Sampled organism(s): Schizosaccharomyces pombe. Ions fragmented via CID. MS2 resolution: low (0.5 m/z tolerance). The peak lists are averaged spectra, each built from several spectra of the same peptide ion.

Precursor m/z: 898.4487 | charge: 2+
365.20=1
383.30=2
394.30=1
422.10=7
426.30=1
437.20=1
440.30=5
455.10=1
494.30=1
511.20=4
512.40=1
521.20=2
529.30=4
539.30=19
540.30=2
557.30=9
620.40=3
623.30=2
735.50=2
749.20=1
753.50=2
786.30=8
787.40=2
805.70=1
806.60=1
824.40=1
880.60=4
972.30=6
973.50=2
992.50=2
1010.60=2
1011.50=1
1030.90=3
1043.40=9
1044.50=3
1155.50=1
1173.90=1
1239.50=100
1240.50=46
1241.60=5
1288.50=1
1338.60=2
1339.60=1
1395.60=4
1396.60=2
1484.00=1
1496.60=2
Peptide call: EGLTGVPVAWYDDVFK
Conf.: almost certain, 99%
Alternatives: none
Mods: none
Monoisotopic mass: 1794.8829 Da
Intensity explained: 81%
Bond coverage: 5 of 15
From protein: Lon protease homolog, mitochondrial (pim1, Q09769)
Ions assigned:
1239.50: y(10)
1240.50: y(10) M+1
539.30: b(6)-H2O
1043.40: y(8)
557.30: b(6)
786.30: y(6)
972.30: y(7)
440.30: b(5)-H2O
1395.60: y(12)
529.30: a(6)
620.40: y(10)++
1044.50: y(8) M+1
1396.60: y(12) M+1
992.50: b(10)-H2O
540.30: b(6)-H2O M+1
787.40: y(6) M+1
1010.60: b(10)
1011.50: b(10) M+1
824.40: b(9)